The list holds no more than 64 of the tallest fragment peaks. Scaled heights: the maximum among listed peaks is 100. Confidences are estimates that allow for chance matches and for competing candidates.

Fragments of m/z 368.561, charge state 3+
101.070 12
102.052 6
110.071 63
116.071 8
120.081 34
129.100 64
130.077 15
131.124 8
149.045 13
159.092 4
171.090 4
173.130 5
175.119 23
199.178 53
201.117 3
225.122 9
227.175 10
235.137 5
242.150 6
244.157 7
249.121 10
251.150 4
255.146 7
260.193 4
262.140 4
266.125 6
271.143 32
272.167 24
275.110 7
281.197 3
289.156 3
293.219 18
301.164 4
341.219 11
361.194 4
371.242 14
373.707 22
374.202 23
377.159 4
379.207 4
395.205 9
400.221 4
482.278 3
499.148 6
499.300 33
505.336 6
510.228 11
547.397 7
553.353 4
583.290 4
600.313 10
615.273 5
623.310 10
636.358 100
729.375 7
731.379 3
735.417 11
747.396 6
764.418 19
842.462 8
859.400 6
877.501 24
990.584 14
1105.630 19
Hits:
  LLLQHQVPR - almost certain
Modified residues: none
Theoretical neutral mass: 1102.6611 Da
Bond coverage: 7 of 8
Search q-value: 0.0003
Observed mass: 1102.661 Da
Residues whose order the peaks leave open: V7-P8
Annotation: 101.070 -> immonium Q, 110.071 -> immonium H, 175.119 -> y1, 199.178 -> a2, 227.175 -> b2, 242.150 -> int. LQ, 255.146 -> y2-NH3, 266.125 -> int. QH, 371.242 -> y3, 374.202 -> y6-NH3++, 379.207 -> int. LQH, 482.278 -> y4-NH3, 499.300 -> y4, 636.358 -> y5, 747.396 -> y6-NH3, 764.418 -> y6, 877.501 -> y7, 990.584 -> y8

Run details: The peptides come from proteins digested with trypsin.